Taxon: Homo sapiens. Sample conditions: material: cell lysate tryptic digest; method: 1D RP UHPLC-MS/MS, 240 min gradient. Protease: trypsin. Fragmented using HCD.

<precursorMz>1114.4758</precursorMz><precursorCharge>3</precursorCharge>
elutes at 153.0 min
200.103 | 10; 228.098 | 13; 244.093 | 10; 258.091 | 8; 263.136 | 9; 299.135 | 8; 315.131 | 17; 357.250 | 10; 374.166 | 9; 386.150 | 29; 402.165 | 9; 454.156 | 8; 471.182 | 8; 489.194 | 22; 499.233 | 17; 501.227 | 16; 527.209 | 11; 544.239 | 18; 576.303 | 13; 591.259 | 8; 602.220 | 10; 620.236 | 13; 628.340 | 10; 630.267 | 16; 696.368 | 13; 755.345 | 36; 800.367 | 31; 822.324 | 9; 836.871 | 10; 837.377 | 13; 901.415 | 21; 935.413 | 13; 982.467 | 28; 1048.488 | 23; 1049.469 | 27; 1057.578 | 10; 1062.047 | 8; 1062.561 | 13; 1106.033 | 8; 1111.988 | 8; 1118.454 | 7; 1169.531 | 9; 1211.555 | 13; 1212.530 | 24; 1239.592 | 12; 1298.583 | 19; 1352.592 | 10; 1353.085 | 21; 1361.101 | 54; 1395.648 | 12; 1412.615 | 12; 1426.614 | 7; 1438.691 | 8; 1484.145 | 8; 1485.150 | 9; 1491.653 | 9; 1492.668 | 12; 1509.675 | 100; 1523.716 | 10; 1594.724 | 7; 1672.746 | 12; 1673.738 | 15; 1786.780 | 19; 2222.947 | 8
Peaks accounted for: 501.227 -> y(4) | 630.267 -> y(5) +E | 800.367 -> y(7) +GL | 901.415 -> y(8) +T | 1048.488 -> y(9) +F | 1211.555 -> y(10) +Y | 1298.583 -> y(11) +S | 1412.615 -> y(12) +N | 1509.675 -> y(13) +P | 755.345 -> y(13)^2+ | 1672.746 -> y(14) +Y | 836.871 -> y(14)^2+ | 1786.780 -> y(15) +N | 2222.947 -> y(18) +C(+57.02)YL | 1111.988 -> y(18)^2+ | 1361.101 -> y(22)^2+ | 1426.614 -> y(23)^2+ +M | 1484.145 -> y(24)^2+ +D | 374.166 -> b(4) | 489.194 -> b(5) +D | 620.236 -> b(6) +M | 1118.454 -> b(10) | 1491.653 -> y(13)-H2O | 1492.668 -> y(13)-NH3 | 1352.592 -> y(22)-NH3^2+ | 228.098 -> b(3)-H2O | 471.182 -> b(5)-H2O | 602.220 -> b(6)-H2O | 200.103 -> internal AQ | 244.093 -> internal QD | 258.091 -> internal PC(+57.02) | 299.135 -> internal PNS | 315.131 -> internal AQD | 386.150 -> internal PC(+57.02)Q | 402.165 -> internal SAQD | 499.233 -> internal PC(+57.02)QI | 822.324 -> internal PC(+57.02)QIC(+57.02)Y | 837.377 -> y(14)^2+ isotope | 1353.085 -> y(22)-NH3^2+ isotope | 1673.738 -> y(14) isotope
Best hit: SSAQDMPC(+57.02)QIC(+57.02)YLNYPNSYFTGLEC(+57.02)GHK isolated at M+1
P(correct): 90%
Not ruled out: none
Modified residues: carbamidomethylation on C8, carbamidomethylation on C11 and carbamidomethylation on C25; Elemental formula: C143H210N38O47S4; Monoisotopic mass: 3339.4093 Da; Measured neutral mass: 3340.406 Da (M+1 peak)